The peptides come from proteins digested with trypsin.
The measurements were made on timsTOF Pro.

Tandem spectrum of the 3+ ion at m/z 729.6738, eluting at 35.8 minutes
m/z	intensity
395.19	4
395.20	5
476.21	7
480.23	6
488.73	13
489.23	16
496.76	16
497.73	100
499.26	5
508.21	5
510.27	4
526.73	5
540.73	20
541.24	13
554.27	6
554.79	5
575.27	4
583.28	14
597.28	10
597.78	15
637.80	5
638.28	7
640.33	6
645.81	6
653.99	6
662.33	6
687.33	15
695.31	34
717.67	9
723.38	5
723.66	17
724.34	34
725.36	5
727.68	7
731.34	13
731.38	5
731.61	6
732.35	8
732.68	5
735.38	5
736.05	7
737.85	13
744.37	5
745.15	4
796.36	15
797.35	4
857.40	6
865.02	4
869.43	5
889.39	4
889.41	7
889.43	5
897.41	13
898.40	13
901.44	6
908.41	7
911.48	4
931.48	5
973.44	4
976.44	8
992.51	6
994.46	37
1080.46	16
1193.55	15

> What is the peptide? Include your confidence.
LASTHYYDELPTTGNEYGR
How sure: confident, 99%

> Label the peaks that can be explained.
395.20 = y(3), 638.28 = y(5), 695.31 = y(6), 796.36 = y(7), 897.41 = y(8), 994.46 = y(9), 497.73 = y(9)^2, 554.27 = y(10)^2, 510.27 = b(5), 476.21 = b(8)^2, 1080.46 = b(9), 540.73 = b(9)^2, 1193.55 = b(10), 597.28 = b(10)^2, 645.81 = b(11)^2, 976.44 = y(9)-H2O, 488.73 = y(9)-H2O^2, 489.23 = y(9)-NH3^2, 687.33 = b(12)-H2O^2, 737.85 = b(13)-H2O^2, 723.66 = precursor-H2O^3, 898.40 = y(8) M+1

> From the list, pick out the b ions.
b5, b8, b9, b10 and b11.

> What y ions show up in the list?
y3, y5, y6, y7, y8, y9 and y10.